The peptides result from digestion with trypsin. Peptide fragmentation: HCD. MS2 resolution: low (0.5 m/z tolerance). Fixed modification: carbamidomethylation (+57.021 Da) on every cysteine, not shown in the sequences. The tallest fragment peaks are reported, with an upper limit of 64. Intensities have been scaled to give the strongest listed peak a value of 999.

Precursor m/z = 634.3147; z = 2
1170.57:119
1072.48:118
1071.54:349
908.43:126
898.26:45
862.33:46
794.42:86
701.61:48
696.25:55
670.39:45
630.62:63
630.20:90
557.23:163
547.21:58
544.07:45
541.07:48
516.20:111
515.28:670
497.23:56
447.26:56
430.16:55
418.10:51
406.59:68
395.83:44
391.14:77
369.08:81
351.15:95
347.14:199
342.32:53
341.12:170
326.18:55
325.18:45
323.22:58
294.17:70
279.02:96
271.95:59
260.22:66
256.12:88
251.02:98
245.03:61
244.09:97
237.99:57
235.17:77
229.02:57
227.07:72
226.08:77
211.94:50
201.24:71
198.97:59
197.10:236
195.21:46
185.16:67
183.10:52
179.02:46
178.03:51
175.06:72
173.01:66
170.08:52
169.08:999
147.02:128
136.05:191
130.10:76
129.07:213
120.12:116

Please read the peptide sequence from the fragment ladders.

The uncharged mass of the precursor at m/z 634.3147 (2+) is 1266.615 Da.

Here is the y series, read from the C-terminus and starting from water plus a proton (19.018):
y1 147.02: +128.00 = K/Q
y2 260.22: +113.20 = L/I
y3 347.14: +86.92 = S
y4 418.10: +70.96 = A
y5 515.28: +97.18 = P
y6 630.20: +114.92 = D
y8 908.43: +278.23 = a mass that would fit D + Y, or F + M, or M + M(+15.99)
y9 1071.54: +163.11 = Y
y10 1170.57: +99.03 = V
Going from the last y ion to the whole peptide (MH+): 97.05 = P

Together the steps give PVY<gap 278.23>DPASL(K/Q), with each open stretch written as its mass. Read L as L or I.

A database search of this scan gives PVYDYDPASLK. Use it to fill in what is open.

- DY: calculated 278.090, observed 278.23
Calculated mass 1266.613 Da; observed 1266.615 Da.

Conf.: firm
Fragment annotation: 169.08 = a2+ | 515.28 = y5+ | 1071.54 = y9+ | 197.10 = b2+ | 129.07 = y1-H2O+ | 347.14 = y3+ | 136.05 = imm(Y) | 147.02 = y1+ | 908.43 = y8+ | 1170.57 = y10+ | 1072.48 = y9+ isotope | 516.20 = y5+ isotope | 630.20 = y6+ | 260.22 = y2+ | 447.26 = a4+ | 497.23 = y5-H2O+ | 418.10 = y4+